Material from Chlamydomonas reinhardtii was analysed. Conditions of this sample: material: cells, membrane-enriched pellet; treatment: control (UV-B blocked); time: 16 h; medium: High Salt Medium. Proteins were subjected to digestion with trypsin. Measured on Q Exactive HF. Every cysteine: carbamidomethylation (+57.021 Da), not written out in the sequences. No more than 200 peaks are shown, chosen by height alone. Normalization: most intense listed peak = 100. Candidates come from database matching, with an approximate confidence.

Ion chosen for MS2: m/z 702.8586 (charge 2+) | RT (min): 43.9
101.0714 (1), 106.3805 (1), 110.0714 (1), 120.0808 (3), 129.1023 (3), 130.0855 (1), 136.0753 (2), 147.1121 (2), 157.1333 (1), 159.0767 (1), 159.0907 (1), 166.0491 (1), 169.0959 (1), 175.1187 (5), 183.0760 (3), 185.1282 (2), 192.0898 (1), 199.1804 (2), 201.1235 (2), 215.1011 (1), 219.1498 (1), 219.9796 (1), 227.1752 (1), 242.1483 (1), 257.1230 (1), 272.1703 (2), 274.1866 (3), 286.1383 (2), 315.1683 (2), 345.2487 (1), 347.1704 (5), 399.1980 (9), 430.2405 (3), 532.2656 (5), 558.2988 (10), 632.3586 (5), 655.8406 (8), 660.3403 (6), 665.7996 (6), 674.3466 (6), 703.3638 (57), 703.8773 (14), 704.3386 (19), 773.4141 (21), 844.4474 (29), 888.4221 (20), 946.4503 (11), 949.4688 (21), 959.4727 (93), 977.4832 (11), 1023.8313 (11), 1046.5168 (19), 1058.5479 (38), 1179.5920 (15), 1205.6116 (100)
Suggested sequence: AQFVDALQEEVR
Confidence: 99%
Close rivals: n/a
Formula: C61H97N17O21 | Theoretical neutral mass: 1403.7045 Da | Error: -1.3 ppm | Share of listed intensity explained: 53% | Bond coverage: 8 of 11 | Organism: Chlamydomonas reinhardtii | Precursor neutral mass: 1403.703 Da
Fragment matches: 175.1187 (y1), 274.1866 (y2), 532.2656 (y4), 773.4141 (y6), 844.4474 (y7), 959.4727 (y8), 1058.5479 (y9), 1205.6116 (y10), 347.1704 (b3), 183.0760 (b2-17), 157.1333 (int(AL-28)), 185.1282 (int(AL)), 215.1011 (int(VD)), 242.1483 (int(LQ)), 286.1383 (int(VDA)), 101.0714 (imm. Q), 120.0808 (imm. F)